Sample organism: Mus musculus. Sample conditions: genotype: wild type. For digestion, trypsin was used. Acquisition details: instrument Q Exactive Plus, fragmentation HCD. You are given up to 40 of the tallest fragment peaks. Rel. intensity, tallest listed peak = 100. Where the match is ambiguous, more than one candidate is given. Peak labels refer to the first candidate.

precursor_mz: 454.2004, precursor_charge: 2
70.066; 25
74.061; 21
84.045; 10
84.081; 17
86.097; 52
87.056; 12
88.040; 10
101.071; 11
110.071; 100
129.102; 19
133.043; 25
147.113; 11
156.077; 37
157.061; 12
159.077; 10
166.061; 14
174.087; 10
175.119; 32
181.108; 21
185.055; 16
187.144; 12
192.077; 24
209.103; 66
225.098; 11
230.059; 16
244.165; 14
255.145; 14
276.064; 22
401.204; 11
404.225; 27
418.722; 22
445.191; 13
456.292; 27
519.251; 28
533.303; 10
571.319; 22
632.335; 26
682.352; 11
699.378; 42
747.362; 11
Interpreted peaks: [(175.12, "y1 +R"), (404.23, "y3 +TQ"), (519.25, "y4 +D"), (632.34, "y5 +L"), (747.36, "y6 +D"), (276.06, "b2 +C(+57.02)D"), (133.04, "a1"), (445.19, "p-H2O++"), (74.06, "T immonium"), (84.05, "Q-NH3 immonium"), (86.10, "L/I immonium"), (88.04, "D immonium"), (101.07, "Q immonium")]
Putative peptide: C(+57.02)DLDTQR, high, 99%
Modifications: carbamidomethylation on C1
Chemical formula: C34H58N12O15S
Calculated monoisotopic mass: 906.3865 Da
Precursor error: -0.3 ppm
Backbone bonds with an ion: 5 of 6
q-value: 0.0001
Organism: Mus musculus